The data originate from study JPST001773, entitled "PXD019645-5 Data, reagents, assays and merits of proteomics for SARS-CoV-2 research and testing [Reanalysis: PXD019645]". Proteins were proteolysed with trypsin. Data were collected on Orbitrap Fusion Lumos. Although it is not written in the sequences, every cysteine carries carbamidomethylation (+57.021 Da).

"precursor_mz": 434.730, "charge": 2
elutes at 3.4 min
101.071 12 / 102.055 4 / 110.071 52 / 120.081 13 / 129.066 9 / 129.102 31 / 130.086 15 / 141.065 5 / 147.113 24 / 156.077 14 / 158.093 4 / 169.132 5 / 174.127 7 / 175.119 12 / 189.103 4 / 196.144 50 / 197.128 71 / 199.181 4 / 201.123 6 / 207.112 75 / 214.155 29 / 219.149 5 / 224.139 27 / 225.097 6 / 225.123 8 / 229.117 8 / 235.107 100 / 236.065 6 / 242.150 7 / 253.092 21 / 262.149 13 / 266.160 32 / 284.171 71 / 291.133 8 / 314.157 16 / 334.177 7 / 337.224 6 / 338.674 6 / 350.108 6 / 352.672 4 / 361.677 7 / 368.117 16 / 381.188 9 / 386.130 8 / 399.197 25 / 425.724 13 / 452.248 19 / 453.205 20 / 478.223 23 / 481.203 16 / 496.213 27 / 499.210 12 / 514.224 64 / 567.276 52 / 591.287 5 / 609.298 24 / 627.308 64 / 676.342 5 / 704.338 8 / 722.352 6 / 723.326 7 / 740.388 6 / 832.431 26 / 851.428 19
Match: QLLDDHK (prob. 0.99)
Modifications: none
Theoretical neutral mass: 867.4450 Da
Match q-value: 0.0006
Order not shown by the fragments: none
Annotation:
- a1, 101.071
- immonium H, 110.071
- y1-18, 129.102
- y1-17, 130.086
- y1, 147.113
- internal LD-28, 201.123
- a2, 214.155
- b2-18, 224.139
- internal DH-28, 225.097
- b2-17, 225.123
- internal LD, 229.117
- b2, 242.150
- internal DH, 253.092
- y2-18, 266.160
- y2, 284.171
- y5^2, 314.157
- b3-18, 337.224
- b6-18^2, 352.672
- b6^2, 361.677
- internal DDH, 368.117
- y3-18, 381.188
- y3, 399.197
- precursor-18^2, 425.724
- b4-18, 452.248
- internal LDDH, 481.203
- y4-18, 496.213
- y4, 514.224
- b5-18, 567.276
- y5-18, 609.298
- y5, 627.308
- b6-18, 704.338
- b6, 722.352
- y6, 740.388